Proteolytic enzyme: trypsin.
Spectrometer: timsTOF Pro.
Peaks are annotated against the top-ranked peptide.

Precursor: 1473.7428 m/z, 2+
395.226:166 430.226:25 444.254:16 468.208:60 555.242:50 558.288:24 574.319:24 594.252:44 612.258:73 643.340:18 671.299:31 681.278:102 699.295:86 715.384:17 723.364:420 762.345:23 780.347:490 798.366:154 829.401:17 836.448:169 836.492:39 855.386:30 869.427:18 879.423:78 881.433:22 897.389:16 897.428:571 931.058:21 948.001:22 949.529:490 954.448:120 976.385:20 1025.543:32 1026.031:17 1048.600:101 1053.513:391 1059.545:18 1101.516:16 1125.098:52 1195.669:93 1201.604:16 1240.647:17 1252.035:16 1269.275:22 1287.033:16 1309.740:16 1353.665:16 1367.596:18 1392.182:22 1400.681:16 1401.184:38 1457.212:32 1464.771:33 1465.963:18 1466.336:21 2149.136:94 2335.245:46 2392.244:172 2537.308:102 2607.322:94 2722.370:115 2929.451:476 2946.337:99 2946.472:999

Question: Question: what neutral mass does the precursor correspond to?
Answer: Neutral mass = 2 × (m/z − 1.00728) = 2945.471 Da.

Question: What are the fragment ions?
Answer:
y3: 395.226
b5: 468.208
b6: 555.242
b7-18: 594.252
b7: 612.258
a8: 671.299
b8-18: 681.278
b8: 699.295
y6: 723.364
b9-18: 780.347
b9: 798.366
y7: 836.448
b10-18: 879.423
b10: 897.428
y8: 949.529
b11: 954.448
y18(2+): 1025.543
y9: 1048.600
b12: 1053.513
y10: 1195.669
y19: 2149.136
y21: 2335.245
y22: 2392.244
y25: 2607.322
y26: 2722.370
prec: 2946.472

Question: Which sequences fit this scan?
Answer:
  [Gln->pyro-Glu]-QIDAGSGSVVGVNNNNEIFVLIDNVFTK [99%]

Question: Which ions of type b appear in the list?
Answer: b5, b6, b7, b8, b9, b10, b11 and b12.

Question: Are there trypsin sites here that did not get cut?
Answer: No.